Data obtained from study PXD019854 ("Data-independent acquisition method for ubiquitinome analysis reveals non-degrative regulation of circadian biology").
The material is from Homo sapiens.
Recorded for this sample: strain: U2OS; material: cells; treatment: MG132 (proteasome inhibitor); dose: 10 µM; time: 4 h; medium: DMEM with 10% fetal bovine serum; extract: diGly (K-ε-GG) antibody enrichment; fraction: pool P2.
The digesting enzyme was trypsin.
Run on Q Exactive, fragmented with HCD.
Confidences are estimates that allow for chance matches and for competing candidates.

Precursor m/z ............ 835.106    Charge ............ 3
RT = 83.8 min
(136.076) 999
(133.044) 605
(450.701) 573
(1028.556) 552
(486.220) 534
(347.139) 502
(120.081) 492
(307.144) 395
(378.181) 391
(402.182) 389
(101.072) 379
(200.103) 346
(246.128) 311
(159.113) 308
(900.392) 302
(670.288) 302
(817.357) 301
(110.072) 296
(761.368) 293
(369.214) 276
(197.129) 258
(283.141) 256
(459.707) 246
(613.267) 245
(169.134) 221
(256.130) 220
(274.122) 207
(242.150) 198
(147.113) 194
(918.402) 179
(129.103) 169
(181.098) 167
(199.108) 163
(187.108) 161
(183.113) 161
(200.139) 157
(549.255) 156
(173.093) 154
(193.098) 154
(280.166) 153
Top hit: SVC[+57.0215]LQIGYPTVASVPHSIINGYK (0.40)
Measured neutral mass: 2502.296 Da
Peak assignments:
(136.076) 999 (immonium Y)
(133.044) 605 (immonium C(cam))
(450.701) 573 (n/a)
(1028.556) 552 (y9)
(486.220) 534 (n/a)
(347.139) 502 (b3)
(120.081) 492 (n/a)
(307.144) 395 (n/a)
(378.181) 391 (n/a)
(402.182) 389 (internal C[+57.0215]LQ)
(101.072) 379 (immonium Q)
(200.103) 346 (n/a)
(246.128) 311 (n/a)
(159.113) 308 (a2)
(900.392) 302 (n/a)
(670.288) 302 (n/a)
(817.357) 301 (n/a)
(110.072) 296 (immonium H)
(761.368) 293 (n/a)
(369.214) 276 (internal PTVA)
(197.129) 258 (n/a)
(283.141) 256 (n/a)
(459.707) 246 (n/a)
(613.267) 245 (n/a)
(169.134) 221 (n/a)
(256.130) 220 (n/a)
(274.122) 207 (n/a)
(242.150) 198 (n/a)
(147.113) 194 (y1)
(918.402) 179 (n/a)
(129.103) 169 (y1-H2O)
(181.098) 167 (n/a)
(199.108) 163 (n/a)
(187.108) 161 (b2)
(183.113) 161 (n/a)
(200.139) 157 (n/a)
(549.255) 156 (n/a)
(173.093) 154 (n/a)
(193.098) 154 (n/a)
(280.166) 153 (n/a)